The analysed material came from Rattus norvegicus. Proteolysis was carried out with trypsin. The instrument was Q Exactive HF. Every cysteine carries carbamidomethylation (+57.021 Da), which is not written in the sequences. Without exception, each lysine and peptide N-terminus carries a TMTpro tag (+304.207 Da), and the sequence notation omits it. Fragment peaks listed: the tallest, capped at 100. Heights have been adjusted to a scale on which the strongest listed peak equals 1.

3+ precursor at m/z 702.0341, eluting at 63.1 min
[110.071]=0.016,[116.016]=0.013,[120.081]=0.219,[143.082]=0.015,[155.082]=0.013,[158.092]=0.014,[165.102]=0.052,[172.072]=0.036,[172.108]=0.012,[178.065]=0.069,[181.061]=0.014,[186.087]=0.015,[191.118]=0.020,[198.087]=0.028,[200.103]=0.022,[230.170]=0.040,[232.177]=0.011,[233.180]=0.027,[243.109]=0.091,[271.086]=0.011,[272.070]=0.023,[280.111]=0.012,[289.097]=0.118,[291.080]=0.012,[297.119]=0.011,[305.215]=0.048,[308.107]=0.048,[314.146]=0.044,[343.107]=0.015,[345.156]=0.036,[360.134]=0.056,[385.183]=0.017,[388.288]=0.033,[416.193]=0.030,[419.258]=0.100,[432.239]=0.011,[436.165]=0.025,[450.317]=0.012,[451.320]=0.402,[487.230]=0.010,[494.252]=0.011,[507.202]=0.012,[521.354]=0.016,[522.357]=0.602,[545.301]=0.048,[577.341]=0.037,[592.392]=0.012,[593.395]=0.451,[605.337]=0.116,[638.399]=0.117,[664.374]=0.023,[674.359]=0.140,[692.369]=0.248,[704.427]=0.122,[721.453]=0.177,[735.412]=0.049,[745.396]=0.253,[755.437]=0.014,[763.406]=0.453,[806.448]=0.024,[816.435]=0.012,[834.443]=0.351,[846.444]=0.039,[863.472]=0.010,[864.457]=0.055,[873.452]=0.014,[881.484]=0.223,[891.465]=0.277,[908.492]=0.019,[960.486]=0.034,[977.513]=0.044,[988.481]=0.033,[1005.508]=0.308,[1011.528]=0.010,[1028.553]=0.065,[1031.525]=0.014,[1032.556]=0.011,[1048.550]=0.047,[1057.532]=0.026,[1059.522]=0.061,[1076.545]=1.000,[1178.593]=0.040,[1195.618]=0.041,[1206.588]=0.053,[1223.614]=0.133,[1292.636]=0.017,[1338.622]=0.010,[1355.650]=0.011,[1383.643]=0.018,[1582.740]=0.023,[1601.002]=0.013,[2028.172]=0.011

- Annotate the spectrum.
  y1 (451.320) | y2 (522.357) | y3 (593.395) | y4 (721.453) | y5 (881.484) | y6 (1028.553) | b1 (419.258) | b2 (605.337) | b3 (692.369) | b4 (763.406) | b5 (834.443) | b6 (891.465) | b7 (1005.508) | b8 (1076.545) | b9 (1223.614) | b10 (1383.643) | b12 (1582.740) | y4-NH3 (704.427) | y5-NH3 (864.457) | y6-NH3 (1011.528) | b3-H2O (674.359) | b4-H2O (745.396) | b5-H2O (816.435) | b6-H2O (873.452) | b7-NH3 (988.481) | b8-NH3 (1059.522) | b9-NH3 (1206.588) | a2 (577.341) | a3 (664.374) | a4 (735.412) | a5 (806.448) | a6 (863.472) | a7 (977.513) | a8 (1048.550) | a9 (1195.618) | a10 (1355.650) | AA internal (143.082) | NA-CO internal (158.092) | GN internal (172.072) | QA-CO internal (172.108) | NA internal (186.087) | QA internal (200.103) | AGN internal (243.109) | FC-CO internal (280.111) | CQ internal (289.097) | FC internal (308.107) | AAGN internal (314.146) | WSA internal (345.156) | CQA internal (360.134) | WSAA internal (416.193) | FCQ internal (436.165) | AFCQ internal (507.202) | immonium F (120.081) | intact tag (305.215)

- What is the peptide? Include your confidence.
  NWSAAGNAFCQAAK
Estimated confidence: 99%